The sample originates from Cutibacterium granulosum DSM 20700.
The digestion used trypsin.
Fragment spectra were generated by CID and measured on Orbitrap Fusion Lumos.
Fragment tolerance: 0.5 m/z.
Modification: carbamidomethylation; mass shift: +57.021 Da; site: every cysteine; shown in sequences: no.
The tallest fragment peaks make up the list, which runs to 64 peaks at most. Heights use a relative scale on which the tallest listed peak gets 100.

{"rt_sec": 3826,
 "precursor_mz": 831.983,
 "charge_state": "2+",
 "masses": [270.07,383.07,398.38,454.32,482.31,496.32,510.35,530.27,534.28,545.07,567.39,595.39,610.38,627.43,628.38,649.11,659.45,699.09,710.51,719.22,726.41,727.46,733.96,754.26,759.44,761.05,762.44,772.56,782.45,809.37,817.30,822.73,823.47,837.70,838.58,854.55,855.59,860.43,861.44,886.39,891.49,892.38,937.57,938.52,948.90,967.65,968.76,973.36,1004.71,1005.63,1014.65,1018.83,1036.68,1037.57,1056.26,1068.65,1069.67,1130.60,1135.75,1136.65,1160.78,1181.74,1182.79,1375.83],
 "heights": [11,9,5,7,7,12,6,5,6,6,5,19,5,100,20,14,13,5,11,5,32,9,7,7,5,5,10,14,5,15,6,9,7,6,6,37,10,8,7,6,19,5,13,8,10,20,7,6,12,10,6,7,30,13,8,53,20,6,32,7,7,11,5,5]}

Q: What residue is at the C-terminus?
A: R = arginine.

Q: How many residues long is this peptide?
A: Peptide length = 15 residues.

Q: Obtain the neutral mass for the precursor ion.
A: Evaluating 2 × (m/z − 1.00728) gives 1661.951 Da.

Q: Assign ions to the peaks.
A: 530.27 (y4); 627.43 (y5 +P); 726.41 (y6 +V); 854.55 (y7 +Q); 967.65 (y8 +L); 1068.65 (y9 +T); 1181.74 (y10 +I); 733.96 (y13++ +GDL); 782.45 (y14++ +P); 482.31 (b5); 595.39 (b6 +I); 809.37 (b8 +TL); 937.57 (b9 +Q); 1036.68 (b10 +V); 1375.83 (b13 +PNQ); 398.38 (y3-H2O); 610.38 (y5-NH3); 454.32 (a5); 567.39 (a6); 628.38 (y5 iso1); 727.46 (y6 iso1); 855.59 (y7 iso1); 938.52 (b9 iso1); 968.76 (y8 iso1); 1037.57 (b10 iso1); 1069.67 (y9 iso1); 1182.79 (y10 iso1)

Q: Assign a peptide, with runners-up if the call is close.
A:
1. VPGDLITLQVPNQLR [0.99]